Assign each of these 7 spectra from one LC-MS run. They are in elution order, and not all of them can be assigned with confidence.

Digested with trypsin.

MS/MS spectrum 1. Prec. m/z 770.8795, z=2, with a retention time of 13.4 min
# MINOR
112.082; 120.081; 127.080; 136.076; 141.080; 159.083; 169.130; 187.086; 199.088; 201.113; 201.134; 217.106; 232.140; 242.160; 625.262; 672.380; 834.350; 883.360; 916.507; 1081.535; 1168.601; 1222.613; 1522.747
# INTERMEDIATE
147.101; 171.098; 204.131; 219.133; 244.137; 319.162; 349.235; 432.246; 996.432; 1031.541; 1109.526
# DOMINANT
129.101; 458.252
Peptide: GEVSHDGSNLIIN(+0.98)GK, 98%
Elemental formula: C64H105N19O25 | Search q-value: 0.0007 | Residues whose order the peaks leave open: G1-S4, G7-N9, G14-K15
Assigned peaks:
mz,ion
204.131,y2
319.162,y3
432.246,y4
625.262,b6
883.360,b9
916.507,y9
996.432,b10
1031.541,y10
1081.535,a11
1109.526,b11
1168.601,y11
1222.613,b12

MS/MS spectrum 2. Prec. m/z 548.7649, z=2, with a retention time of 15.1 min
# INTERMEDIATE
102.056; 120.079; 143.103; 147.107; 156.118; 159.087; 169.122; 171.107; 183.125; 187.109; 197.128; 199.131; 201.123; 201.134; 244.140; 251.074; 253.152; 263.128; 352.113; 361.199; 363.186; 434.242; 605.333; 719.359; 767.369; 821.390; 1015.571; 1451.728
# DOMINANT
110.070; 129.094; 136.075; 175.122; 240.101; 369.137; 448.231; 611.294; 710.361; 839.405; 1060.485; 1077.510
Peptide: QQEVYSWR at M+1, 99%
Elemental formula: C49H70N14O15 | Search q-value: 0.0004 | Residues whose order the peaks leave open: none
Assigned peaks:
mz,ion
102.056,Imm-E
136.075,Imm-Y
175.122,y1
240.101,b2-NH3
361.199,y2
369.137,b3-NH3
448.231,y3
611.294,y4
710.361,y5
821.390,y6-H2O
839.405,y6

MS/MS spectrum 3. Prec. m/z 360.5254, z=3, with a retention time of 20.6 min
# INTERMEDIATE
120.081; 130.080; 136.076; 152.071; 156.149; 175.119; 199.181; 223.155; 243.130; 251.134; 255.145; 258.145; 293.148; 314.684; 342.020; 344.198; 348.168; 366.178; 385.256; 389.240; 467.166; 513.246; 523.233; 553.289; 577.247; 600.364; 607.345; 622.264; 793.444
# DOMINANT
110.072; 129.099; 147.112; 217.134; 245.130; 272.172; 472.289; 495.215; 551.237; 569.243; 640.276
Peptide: no peptide assigned

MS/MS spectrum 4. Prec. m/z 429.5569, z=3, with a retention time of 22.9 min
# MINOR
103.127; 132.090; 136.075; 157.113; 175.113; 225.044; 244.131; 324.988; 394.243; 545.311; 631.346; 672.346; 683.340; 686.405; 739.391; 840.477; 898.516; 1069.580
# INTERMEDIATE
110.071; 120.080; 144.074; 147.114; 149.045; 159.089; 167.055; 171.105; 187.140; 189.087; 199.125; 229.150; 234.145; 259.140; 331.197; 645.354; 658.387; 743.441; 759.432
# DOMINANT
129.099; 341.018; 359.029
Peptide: DTGNHGFLLPSK at M+1, 85% / another sequence or form, 15%
Elemental formula: C57H88N16O18 | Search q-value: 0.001 | Residues whose order the peaks leave open: D1-T2, G3-N4, H5-L9
Assigned peaks:
mz,ion
110.071,Imm-H
120.080,Imm-F
147.114,y1
189.087,a2
234.145,y2
331.197,y3
743.441,y7-H2O
898.516,y8
1069.580,y10

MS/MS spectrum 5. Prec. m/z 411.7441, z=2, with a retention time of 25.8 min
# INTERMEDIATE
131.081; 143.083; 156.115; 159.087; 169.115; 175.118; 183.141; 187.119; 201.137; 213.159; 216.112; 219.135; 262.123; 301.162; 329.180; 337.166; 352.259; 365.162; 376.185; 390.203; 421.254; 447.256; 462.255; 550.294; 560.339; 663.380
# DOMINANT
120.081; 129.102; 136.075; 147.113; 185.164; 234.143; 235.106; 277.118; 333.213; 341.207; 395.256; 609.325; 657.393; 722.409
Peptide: VLFEVSK at M+1, 99%
Elemental formula: C39H64N8O11 | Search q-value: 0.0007 | Residues whose order the peaks leave open: none
Assigned peaks:
mz,ion
120.081,Imm-F
129.102,y1-H2O
147.113,y1
185.164,a2
213.159,b2
234.143,y2
333.213,y3
376.185,int. FEV
390.203,int. LFE
462.255,y4
609.325,y5
722.409,y6

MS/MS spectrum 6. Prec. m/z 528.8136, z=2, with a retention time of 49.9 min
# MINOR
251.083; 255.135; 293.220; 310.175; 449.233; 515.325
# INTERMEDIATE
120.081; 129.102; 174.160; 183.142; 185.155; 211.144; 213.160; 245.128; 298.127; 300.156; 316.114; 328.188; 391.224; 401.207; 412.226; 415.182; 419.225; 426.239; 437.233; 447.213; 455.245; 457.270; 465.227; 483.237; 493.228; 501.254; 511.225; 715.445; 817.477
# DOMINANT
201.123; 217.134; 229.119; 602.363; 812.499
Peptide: PFPISLAVGR, 75% / another sequence or form, 25%
Assigned peaks:
mz,ion
120.081,Imm-F
217.134,a2
245.128,b2
515.325,y5
602.363,y6
715.445,y7
812.499,y8

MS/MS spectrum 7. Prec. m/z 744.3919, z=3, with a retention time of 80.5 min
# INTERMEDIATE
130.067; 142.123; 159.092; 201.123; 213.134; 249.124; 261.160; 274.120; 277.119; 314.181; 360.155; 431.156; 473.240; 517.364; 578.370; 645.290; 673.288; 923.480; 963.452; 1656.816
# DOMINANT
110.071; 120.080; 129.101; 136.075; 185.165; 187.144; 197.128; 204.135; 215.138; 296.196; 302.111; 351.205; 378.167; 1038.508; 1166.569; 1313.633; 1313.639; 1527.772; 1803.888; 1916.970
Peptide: ITVIFETIFQDETDKVFGK at M+1, 99%
Elemental formula: C104H160N22O32 | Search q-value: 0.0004 | Residues whose order the peaks leave open: I1-T2, T7-I8, E12-D14, K15-V16, G18-K19
Assigned peaks:
mz,ion
120.080,Imm-F
129.101,y1-H2O
187.144,a2
197.128,b2-H2O
201.123,int. TV
204.135,y2
215.138,b2
249.124,int. FE-CO
261.160,int. IF
277.119,int. FE
296.196,b3-H2O
351.205,y3
360.155,int. FET-H2O
378.167,int. FET
578.370,y5
923.480,y8
1038.508,y9
1166.569,y10
1313.639,y11
1527.772,y13
1656.816,y14
1803.888,y15
1916.970,y16